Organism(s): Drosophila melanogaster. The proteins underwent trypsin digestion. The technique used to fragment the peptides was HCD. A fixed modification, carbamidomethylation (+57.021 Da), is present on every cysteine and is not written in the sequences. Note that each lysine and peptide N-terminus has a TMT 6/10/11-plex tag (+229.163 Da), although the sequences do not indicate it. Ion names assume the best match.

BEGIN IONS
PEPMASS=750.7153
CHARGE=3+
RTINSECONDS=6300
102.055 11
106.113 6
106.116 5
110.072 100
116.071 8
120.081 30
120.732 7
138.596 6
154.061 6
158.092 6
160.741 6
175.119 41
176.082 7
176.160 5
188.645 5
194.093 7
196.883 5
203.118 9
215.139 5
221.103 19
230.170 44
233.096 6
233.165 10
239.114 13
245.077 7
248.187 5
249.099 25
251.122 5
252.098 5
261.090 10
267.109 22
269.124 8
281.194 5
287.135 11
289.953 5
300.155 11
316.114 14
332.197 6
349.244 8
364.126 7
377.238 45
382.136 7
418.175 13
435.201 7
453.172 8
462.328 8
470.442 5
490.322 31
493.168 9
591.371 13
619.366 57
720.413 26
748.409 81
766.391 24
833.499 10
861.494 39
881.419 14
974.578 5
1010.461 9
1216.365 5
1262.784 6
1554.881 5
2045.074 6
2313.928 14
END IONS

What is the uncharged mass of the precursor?
First m/z − 1.00728, then × 3: 2249.124 Da.

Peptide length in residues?
A total of 16 residues.

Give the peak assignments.
102.055: imm E | 110.072: imm H | 120.081: imm F | 158.092: y_1-NH3 | 175.119: y_1 | 230.170: intact tag | 233.096: ME-CO internal | 239.114: EH-CO internal | 245.077: ED internal | 249.099: EH-H2O internal | 261.090: ME internal | 267.109: EH internal | 287.135: y_2-NH3 | 300.155: DAL internal | 316.114: EDA internal | 332.197: ALF internal | 349.244: a_1 | 364.126: HED-H2O internal | 377.238: b_1 | 382.136: HED internal | 418.175: y_3-NH3 | 435.201: y_3 | 453.172: HEDA internal | 462.328: a_2 | 490.322: b_2 | 591.371: a_3 | 619.366: b_3 | 720.413: a_4 | 748.409: b_4 | 766.391: y_6 | 833.499: a_5 | 861.494: b_5 | 881.419: y_7 | 974.578: b_6 | 1010.461: y_8

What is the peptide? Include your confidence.
#1 FIEELIEHEDALFMER (prob. 99%)